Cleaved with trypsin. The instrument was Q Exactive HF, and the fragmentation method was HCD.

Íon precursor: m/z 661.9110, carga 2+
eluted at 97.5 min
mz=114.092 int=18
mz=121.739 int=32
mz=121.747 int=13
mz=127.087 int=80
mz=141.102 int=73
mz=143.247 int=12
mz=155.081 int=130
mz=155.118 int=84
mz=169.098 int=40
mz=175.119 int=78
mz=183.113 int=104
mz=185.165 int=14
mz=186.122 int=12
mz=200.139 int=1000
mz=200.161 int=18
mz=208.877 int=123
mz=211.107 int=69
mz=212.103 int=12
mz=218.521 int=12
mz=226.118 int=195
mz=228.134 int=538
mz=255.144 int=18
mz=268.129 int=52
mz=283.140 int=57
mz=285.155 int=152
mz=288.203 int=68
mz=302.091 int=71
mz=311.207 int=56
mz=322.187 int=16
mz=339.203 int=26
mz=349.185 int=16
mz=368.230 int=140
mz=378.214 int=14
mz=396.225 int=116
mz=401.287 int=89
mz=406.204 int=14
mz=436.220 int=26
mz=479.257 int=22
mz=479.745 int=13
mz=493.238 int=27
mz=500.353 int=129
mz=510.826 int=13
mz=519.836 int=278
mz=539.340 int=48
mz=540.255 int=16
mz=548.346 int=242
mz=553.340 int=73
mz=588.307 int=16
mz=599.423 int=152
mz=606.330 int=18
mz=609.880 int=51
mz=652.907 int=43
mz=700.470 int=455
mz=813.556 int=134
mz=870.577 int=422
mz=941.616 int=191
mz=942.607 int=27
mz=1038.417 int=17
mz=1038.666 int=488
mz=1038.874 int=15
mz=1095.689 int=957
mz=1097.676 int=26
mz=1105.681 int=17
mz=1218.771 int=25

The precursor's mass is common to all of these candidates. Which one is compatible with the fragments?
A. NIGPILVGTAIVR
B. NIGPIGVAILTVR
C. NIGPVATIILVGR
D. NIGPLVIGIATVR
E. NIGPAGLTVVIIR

The answer is E.

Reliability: 0.99
Peak annotations:
175.119 y1
288.203 y2
401.287 y3
500.353 y4
599.423 y5
700.470 y6
813.556 y7
870.577 y8
941.616 y9
1038.666 y10
519.836 y10 2+
1095.689 y11
548.346 y11 2+
228.134 b2
285.155 b3
510.826 y10-H2O 2+
539.340 y11-H2O 2+
211.107 b2-NH3
268.129 b3-NH3
436.220 b5-NH3
493.238 b6-NH3
606.330 b7-NH3
200.139 a2
652.907 parent-H2O 2+
127.087 internal GP-CO
141.102 internal PA-CO
155.081 internal GP
169.098 internal PA
226.118 internal GPA
283.140 internal GPAG
339.203 internal IGPA